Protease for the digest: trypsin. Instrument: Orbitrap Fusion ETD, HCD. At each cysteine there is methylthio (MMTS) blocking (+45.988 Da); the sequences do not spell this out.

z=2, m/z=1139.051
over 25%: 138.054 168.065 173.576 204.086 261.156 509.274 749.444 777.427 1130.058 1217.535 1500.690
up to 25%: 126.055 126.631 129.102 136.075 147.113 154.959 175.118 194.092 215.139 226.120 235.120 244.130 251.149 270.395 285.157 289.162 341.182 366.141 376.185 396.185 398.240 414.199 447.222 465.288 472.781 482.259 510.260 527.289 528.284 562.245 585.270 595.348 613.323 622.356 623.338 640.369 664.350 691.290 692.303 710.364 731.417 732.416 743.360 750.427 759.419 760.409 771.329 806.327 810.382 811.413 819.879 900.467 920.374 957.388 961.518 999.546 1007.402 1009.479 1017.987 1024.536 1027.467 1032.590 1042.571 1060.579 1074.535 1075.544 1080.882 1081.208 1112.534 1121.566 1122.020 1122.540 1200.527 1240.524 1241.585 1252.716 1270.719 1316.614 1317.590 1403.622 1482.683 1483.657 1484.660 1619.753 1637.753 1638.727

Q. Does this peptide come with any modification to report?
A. Negative.

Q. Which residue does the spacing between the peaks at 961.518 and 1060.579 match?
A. The observed gap, 99.061, agrees with the residue mass of valine (V), 99.068.

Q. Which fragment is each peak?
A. 129.102 = y1-H2O, 147.113 = y1, 215.139 = a2, 235.120 = int. HP, 244.130 = y2-NH3, 251.149 = int. LH, 261.156 = y2, 285.157 = int. IGN, 376.185 = y3, 396.185 = b4-H2O, 398.240 = int. IGNL, 414.199 = b4, 447.222 = y4, 509.274 = b5-H2O, 510.260 = b5-NH3, 527.289 = b5, 562.245 = y5, 622.356 = b6-H2O, 623.338 = b6-NH3, 640.369 = b6, 691.290 = y6, 759.419 = b7-H2O, 760.409 = b7-NH3, 777.427 = b7, 806.327 = y7, 810.382 = y15-H2O²⁺, 920.374 = y8, 961.518 = b9, 1007.402 = y9, 1009.479 = y19-NH3²⁺, 1017.987 = y19²⁺, 1032.590 = a10, 1042.571 = b10-H2O, 1060.579 = b10, 1074.535 = y20²⁺, 1130.058 = p-H2O²⁺, 1217.535 = y11, 1252.716 = b12-H2O, 1270.719 = b12, 1316.614 = y12, 1403.622 = y13, 1482.683 = y14-H2O, 1483.657 = y14-NH3, 1484.660 = y14-NH3 iso1, 1500.690 = y14, 1619.753 = y15-H2O, 1637.753 = y15

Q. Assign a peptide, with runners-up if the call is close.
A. EIGNLLHPSVPISNDEDADNK [99%]

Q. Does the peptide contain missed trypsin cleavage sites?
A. Zero.

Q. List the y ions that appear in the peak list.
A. y1, y2, y3, y4, y5, y6, y7, y8, y9, y11, y12, y13, y14, y15, y19 and y20.